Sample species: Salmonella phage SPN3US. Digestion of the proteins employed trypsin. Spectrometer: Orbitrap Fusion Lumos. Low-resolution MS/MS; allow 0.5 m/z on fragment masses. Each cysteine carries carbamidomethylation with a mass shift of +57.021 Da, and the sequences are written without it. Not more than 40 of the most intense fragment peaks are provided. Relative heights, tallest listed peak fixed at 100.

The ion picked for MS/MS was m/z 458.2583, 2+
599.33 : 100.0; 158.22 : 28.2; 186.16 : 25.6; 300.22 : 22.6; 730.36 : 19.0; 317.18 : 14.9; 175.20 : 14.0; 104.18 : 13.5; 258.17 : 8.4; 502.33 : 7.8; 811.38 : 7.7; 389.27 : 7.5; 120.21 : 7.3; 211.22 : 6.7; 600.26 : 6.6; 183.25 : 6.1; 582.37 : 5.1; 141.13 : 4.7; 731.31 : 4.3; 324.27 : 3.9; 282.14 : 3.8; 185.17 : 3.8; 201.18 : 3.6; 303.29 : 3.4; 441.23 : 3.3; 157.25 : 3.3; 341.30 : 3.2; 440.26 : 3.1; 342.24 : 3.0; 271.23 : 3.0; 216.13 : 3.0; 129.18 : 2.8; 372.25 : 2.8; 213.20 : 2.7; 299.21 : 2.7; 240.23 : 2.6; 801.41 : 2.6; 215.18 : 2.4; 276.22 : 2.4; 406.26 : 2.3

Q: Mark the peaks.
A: 175.20 y1 +R, 276.22 y2 +T, 389.27 y3 +L, 502.33 y4 +L, 599.33 y5 +P, 730.36 y6 +M, 801.41 y7 +A, 186.16 b2 +NA, 317.18 b3 +M, 258.17 y2-H2O, 372.25 y3-NH3, 582.37 y5-NH3, 299.21 b3-H2O, 158.22 a2 or y1-NH3, 300.22 b3-NH3 or y5++, 104.18 imm(M), 600.26 y5 M+1, 731.31 y6 M+1

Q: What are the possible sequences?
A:
  NAMPLLTR, probability 99%

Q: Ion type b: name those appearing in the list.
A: b2 and b3.